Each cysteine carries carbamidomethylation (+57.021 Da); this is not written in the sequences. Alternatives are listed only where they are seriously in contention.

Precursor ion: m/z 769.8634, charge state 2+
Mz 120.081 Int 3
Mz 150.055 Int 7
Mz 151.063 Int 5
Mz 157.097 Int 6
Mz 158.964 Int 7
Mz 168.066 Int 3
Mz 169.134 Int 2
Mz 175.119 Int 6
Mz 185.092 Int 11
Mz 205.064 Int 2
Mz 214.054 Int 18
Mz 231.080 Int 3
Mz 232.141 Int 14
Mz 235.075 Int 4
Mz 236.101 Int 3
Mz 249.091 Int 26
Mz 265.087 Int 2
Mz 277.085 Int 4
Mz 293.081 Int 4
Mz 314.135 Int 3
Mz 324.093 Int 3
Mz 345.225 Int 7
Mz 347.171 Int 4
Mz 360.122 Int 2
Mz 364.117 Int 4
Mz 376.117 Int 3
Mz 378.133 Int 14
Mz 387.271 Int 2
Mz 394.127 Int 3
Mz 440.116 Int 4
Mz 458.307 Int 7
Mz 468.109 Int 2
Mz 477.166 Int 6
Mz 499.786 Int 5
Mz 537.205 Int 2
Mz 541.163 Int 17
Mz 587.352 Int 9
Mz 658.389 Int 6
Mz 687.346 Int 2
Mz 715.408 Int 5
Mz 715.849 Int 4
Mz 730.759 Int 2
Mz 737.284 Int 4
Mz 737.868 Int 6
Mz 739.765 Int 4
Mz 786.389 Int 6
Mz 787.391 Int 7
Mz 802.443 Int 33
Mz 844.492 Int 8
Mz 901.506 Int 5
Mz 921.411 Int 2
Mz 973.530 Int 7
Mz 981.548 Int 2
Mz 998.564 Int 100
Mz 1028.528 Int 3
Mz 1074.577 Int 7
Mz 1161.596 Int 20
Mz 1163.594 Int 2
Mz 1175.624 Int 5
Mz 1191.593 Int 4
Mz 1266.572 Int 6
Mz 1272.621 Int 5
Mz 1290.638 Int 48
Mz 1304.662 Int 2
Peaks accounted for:
y1+: 175.12
y2+: 232.14
y3+: 345.23
y4+: 458.31
y5+: 587.35
y6+: 715.41
y7+: 802.44
y8+: 901.51
y9+: 998.56
y9++: 499.79
y10+: 1161.60
y11+: 1290.64
b2+: 249.09
b3+: 378.13
b4+: 541.16
b6+: 737.28
y11-H2O+: 1272.62
b2-CH4SO+: 185.09
b2-H2O+: 231.08
b3-CH4SO+: 314.14
b3-H2O+: 360.12
b4-CH4SO+: 477.17
prec-CH4SO++: 737.87
internal EM(diox)-CO: 265.09
internal M(ox)E: 277.09
internal EM(diox): 293.08
internal M(ox)EM(diox): 440.12
Sequence: TM(ox)EM(diox)PVSQELLGR, probable, 90%
Matched intensity: 69% | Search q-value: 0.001 | Precursor neutral mass: 1537.712 Da

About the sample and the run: Sample source (organism): Nitrososphaera viennensis EN76. Cleavage enzyme: trypsin. Data acquired on Q Exactive HF. Processing: isotope clusters collapsed and converted to charge 1; other peaks left as measured.